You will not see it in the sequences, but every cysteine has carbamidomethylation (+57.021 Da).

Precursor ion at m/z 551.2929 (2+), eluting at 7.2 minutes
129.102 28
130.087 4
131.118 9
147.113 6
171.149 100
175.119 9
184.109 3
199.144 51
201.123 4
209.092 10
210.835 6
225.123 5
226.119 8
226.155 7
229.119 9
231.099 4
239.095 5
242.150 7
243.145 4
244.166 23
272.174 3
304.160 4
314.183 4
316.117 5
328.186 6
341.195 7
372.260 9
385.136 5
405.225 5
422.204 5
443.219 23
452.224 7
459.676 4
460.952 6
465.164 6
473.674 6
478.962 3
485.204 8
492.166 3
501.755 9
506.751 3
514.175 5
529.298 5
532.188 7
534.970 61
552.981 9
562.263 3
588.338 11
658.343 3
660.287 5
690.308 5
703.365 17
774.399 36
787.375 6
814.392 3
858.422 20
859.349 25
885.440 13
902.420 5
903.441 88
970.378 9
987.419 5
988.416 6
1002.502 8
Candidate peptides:
1) VVEADSEKPK - very strong
Chemical formula: C47H80N12O18; Precursor error: -0.1 ppm; Intensity explained: 60%; Bonds covered: 8 of 9; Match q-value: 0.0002
Peak annotations: 129.102 y1-H2O | 130.087 y1-NH3 | 147.113 y1 | 171.149 a2 | 199.144 b2 | 201.123 int VE-CO | 226.155 y2-H2O | 229.119 int VE | 244.166 y2 | 316.117 int EAD | 328.186 b3 | 372.260 y3 | 443.219 y8-H2O^2 | 452.224 y8^2 | 501.755 y9^2 | 588.338 y5 | 703.365 y6 | 774.399 y7 | 858.422 b8 | 903.441 y8 | 1002.502 y9

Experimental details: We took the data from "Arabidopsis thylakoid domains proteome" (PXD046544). The sample under study is from Arabidopsis thaliana. Conditions of this sample: strain: Col-0; genotype: wild type; material: thylakoid stroma lamellae fraction. Digestion protease: trypsin. The spectra come from Q Exactive, and fragmentation was by HCD.